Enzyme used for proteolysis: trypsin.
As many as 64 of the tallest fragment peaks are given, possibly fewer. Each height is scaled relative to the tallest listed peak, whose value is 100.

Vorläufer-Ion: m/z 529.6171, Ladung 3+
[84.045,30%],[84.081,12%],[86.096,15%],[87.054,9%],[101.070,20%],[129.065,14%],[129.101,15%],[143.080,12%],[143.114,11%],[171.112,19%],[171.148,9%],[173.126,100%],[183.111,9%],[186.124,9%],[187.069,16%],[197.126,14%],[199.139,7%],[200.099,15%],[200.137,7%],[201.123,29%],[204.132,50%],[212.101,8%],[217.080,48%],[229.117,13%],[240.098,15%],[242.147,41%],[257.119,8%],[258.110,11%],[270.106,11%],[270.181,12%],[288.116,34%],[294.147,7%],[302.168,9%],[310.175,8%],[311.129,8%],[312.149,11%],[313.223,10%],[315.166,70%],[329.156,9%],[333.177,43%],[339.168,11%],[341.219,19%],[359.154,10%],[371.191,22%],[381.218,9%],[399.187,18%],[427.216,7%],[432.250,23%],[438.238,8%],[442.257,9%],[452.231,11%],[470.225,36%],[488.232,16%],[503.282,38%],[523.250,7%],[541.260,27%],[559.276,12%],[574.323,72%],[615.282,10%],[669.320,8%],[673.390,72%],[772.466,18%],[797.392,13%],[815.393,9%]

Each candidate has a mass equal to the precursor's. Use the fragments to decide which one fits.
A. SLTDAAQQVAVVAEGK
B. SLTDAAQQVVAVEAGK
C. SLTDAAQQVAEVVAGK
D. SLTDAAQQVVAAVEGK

D fits best. How many b and y ions match? 10 for A, 10 for B, 8 for C and 12 for D.

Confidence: 99%
Peak identities: y2 = 204.132; y3 = 333.177; y4 = 432.250; y5 = 503.282; y6 = 574.323; y7 = 673.390; y8 = 772.466; b2 = 201.123; b3 = 302.168; b5 = 488.232; b6 = 559.276; b8 = 815.393; y1-H2O = 129.101; y2-H2O = 186.124; y3-H2O = 315.166; y9-NH3 2+ = 442.257; b2-H2O = 183.111; b4-H2O = 399.187; b5-H2O = 470.225; b6-H2O = 541.260; b7-H2O = 669.320; b8-H2O = 797.392; a2 = 173.126; AA internal = 143.080; VA internal = 171.112; DA internal = 187.069; AQ internal = 200.099; TD internal = 217.080; VE internal = 229.117; VAA internal = 242.147; DAA internal = 258.110; TDA-H2O internal = 270.106; VVA internal = 270.181; TDA internal = 288.116; VVAA internal = 341.219; TDAA internal = 359.154; AAVE internal = 371.191; imm E-H2O = 84.045; imm K-NH3 = 84.081; imm L/I = 86.096; imm Q = 101.070